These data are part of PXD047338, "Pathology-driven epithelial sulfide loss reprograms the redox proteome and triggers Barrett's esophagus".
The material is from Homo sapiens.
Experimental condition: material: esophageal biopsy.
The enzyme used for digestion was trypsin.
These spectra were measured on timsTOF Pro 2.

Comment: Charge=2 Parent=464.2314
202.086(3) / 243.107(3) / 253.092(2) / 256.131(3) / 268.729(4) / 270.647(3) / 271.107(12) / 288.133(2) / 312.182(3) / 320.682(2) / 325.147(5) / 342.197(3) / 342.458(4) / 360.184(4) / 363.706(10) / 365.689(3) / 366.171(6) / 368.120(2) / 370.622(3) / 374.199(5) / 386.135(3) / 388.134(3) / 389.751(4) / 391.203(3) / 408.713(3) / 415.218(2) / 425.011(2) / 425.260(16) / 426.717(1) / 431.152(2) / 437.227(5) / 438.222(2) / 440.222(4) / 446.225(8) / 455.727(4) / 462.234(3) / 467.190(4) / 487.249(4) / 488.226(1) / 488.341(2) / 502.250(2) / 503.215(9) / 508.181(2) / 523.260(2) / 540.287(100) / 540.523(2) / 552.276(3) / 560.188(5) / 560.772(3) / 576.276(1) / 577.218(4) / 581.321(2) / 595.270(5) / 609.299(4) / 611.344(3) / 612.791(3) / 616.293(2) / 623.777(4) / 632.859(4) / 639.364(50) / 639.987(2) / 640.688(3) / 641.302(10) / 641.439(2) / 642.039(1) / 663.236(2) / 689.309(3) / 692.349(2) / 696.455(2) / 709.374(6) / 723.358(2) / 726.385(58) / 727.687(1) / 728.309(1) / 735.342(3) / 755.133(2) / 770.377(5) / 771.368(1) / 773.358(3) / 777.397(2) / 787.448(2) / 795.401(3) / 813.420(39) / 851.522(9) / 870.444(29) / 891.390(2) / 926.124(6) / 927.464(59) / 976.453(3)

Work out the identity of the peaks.
202.086 -> b3, 270.647 -> y4++, 271.107 -> b4-H2O, 312.182 -> y2, 415.218 -> internal SVDL, 425.260 -> y3, 426.717 -> y8-H2O++, 455.727 -> precursor-NH3++, 503.215 -> b6, 523.260 -> y4-NH3, 540.287 -> y4, 616.293 -> b7, 639.364 -> y5, 709.374 -> y6-NH3, 726.385 -> y6, 735.342 -> b8-H2O, 795.401 -> y7-H2O, 813.420 -> y7, 870.444 -> y8, 927.464 -> precursor

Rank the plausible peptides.
GGSSVDLHR (secure, 99%)

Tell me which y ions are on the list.
y2, y3, y4, y5, y6, y7 and y8.

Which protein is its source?
Catenin delta-1 (CTNND1, O60716), residues 266 to 274.

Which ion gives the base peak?
m/z 540.287, ion y4, the last 4 residues (DLHR), charge 1+.